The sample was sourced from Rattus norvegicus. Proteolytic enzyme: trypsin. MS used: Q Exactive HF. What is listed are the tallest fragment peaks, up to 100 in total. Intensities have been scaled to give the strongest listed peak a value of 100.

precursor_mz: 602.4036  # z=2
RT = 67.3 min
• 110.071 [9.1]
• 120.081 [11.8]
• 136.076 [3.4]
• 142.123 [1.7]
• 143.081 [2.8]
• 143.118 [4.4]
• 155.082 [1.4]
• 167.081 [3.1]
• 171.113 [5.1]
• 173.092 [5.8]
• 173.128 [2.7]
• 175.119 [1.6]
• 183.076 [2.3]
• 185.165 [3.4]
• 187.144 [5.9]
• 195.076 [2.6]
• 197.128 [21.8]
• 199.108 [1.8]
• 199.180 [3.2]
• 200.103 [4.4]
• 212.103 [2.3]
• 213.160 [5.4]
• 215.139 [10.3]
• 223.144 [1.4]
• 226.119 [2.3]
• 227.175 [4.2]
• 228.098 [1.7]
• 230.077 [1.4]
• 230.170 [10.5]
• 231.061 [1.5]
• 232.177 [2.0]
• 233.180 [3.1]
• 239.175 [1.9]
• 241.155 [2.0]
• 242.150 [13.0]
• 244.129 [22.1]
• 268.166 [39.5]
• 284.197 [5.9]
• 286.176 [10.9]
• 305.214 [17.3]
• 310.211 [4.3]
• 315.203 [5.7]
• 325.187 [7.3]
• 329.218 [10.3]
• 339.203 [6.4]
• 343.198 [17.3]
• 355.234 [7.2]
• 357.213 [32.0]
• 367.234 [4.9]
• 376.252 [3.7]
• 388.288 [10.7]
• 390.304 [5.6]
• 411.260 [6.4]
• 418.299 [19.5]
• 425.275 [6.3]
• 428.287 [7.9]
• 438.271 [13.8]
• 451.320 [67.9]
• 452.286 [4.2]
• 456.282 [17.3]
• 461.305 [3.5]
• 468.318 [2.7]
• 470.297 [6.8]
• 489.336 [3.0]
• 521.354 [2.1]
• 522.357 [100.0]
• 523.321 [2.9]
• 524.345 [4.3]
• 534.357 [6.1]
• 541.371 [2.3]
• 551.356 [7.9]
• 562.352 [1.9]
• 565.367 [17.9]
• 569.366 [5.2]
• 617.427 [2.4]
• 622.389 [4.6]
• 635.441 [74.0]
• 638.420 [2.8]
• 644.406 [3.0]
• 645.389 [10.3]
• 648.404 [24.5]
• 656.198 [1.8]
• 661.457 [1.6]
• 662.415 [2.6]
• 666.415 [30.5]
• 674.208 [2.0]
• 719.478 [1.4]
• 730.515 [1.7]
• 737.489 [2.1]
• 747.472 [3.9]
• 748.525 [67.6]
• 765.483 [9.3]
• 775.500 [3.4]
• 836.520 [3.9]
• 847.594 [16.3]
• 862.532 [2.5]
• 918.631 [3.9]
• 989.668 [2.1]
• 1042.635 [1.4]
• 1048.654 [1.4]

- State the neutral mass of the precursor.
  Multiplying (m/z − 1.00728) by 2 gives a neutral mass of 1202.793 Da.

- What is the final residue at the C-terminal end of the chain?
  The residue is lysine (K).

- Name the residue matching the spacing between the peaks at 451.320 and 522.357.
  The observed gap, 71.037, agrees with the residue mass of alanine (A), 71.037.

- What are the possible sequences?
  LTAAVLLAK[TMTpro]
Est. probability: 0.99

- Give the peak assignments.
  143.08,internal-AA
143.12,internal-AV-CO
155.08,internal-TA-H2O
171.11,internal-AV
173.09,internal-TA
185.17,internal-VL-CO
187.14,a2
197.13,b2-H2O
199.18,internal-LL-CO
213.16,internal-VL
215.14,b2
226.12,internal-TAA-H2O
227.18,internal-LL
242.15,internal-AAV
244.13,internal-TAA
268.17,b3-H2O
284.20,internal-AVL
286.18,b3
305.21,cleaved tag
329.22,a4
339.20,b4-H2O
343.20,internal-TAAV
355.23,internal-AAVL
357.21,b4
428.29,a5
438.27,b5-H2O
451.32,y1
456.28,b5
522.36,y2
541.37,a6
551.36,b6-H2O
569.37,b6
617.43,y3-H2O
635.44,y3
730.52,y4-H2O
748.53,y4
847.59,y5
918.63,y6
989.67,y7

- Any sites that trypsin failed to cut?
  Missed cleavages: none.

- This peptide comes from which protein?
  RCG40012, isoform CRA_a (Pgm2l1, A6I6M0), residues 133 to 141.

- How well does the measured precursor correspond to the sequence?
  Theory gives m/z 602.4034; the error is then +0.3 ppm.